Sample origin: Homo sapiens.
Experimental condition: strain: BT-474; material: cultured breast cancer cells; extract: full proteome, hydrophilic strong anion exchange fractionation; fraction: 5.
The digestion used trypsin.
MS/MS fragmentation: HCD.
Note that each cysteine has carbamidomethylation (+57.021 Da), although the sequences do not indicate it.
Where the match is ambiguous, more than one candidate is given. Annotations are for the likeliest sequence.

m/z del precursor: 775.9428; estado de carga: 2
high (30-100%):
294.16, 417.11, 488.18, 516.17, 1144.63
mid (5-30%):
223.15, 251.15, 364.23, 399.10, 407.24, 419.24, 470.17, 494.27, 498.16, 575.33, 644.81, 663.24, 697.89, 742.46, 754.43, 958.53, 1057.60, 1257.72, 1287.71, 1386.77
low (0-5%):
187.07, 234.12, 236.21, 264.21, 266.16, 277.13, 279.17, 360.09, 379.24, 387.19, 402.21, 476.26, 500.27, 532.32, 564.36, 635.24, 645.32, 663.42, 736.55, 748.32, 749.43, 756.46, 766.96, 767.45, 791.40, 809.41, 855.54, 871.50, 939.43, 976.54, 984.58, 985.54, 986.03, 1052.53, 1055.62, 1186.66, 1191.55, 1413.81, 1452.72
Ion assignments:
m/z 266.16: a(2)
m/z 294.16: b(2)
m/z 379.24: a(3)
m/z 402.21: y(3)-NH3
m/z 407.24: b(3)
m/z 419.24: y(3)
m/z 476.26: b(4)-H2O
m/z 494.27: b(4)
m/z 532.32: y(4)
m/z 575.33: b(5)-H2O
m/z 697.89: y(12)++
m/z 742.46: y(6)
m/z 791.40: b(7)-H2O
m/z 809.41: b(7)
m/z 871.50: y(7)
m/z 958.53: y(8)
m/z 1057.60: y(9)
m/z 1144.63: y(10)
m/z 1257.72: y(11)
ID: [Carbamyl]-IHISVSEPIIPFR (confidence 0.90)
Mods: carbamylation on the N-terminus
Mass error: +6.0 ppm
Backbone bonds with an ion: 9 of 12
Taxon: Homo sapiens
Precursor neutral mass: 1549.871 Da